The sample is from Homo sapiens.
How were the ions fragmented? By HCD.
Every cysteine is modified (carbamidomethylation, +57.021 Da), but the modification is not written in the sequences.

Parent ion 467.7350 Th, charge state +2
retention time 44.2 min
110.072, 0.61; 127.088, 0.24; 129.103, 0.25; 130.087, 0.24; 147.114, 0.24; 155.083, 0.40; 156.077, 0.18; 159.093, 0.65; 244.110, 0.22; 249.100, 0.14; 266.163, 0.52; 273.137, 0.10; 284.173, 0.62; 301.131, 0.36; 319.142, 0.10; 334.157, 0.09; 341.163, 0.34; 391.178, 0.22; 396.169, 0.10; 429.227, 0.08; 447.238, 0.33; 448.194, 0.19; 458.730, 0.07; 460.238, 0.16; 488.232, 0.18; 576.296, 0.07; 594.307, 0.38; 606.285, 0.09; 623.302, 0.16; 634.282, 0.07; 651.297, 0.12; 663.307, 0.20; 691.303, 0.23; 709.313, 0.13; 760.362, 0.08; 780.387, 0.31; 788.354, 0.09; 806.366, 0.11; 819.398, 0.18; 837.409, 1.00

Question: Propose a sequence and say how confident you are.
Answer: PGWFYHK
Probability correct: 99%

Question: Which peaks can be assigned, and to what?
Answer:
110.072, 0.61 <imm. H>; 127.088, 0.24 <a2>; 129.103, 0.25 <y1-H2O>; 130.087, 0.24 <y1-NH3>; 147.114, 0.24 <y1>; 155.083, 0.40 <b2>; 156.077, 0.18 <unknown>; 159.093, 0.65 <imm. W>; 244.110, 0.22 <int GW>; 249.100, 0.14 <unknown>; 266.163, 0.52 <y2-H2O>; 273.137, 0.10 <int YH-CO>; 284.173, 0.62 <y2>; 301.131, 0.36 <int YH>; 319.142, 0.10 <unknown>; 334.157, 0.09 <int WF>; 341.163, 0.34 <b3>; 391.178, 0.22 <int GWF>; 396.169, 0.10 <unknown>; 429.227, 0.08 <y3-H2O>; 447.238, 0.33 <y3>; 448.194, 0.19 <unknown>; 458.730, 0.07 <parent-H2O 2+>; 460.238, 0.16 <a4>; 488.232, 0.18 <b4>; 576.296, 0.07 <y4-H2O>; 594.307, 0.38 <y4>; 606.285, 0.09 <unknown>; 623.302, 0.16 <a5>; 634.282, 0.07 <int WFYH>; 651.297, 0.12 <b5>; 663.307, 0.20 <unknown>; 691.303, 0.23 <unknown>; 709.313, 0.13 <unknown>; 760.362, 0.08 <a6>; 780.387, 0.31 <y5>; 788.354, 0.09 <b6>; 806.366, 0.11 <unknown>; 819.398, 0.18 <unknown>; 837.409, 1.00 <y6>

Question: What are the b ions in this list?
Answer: b2, b3, b4, b5 and b6.

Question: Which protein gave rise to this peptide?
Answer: Regenerating islet-derived protein 4 (REG4, Q9BYZ8), residues 32 to 38.

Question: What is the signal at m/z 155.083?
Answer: The ion at m/z 155.083 is b2, corresponding to the first 2 residues (PG), charge 1+.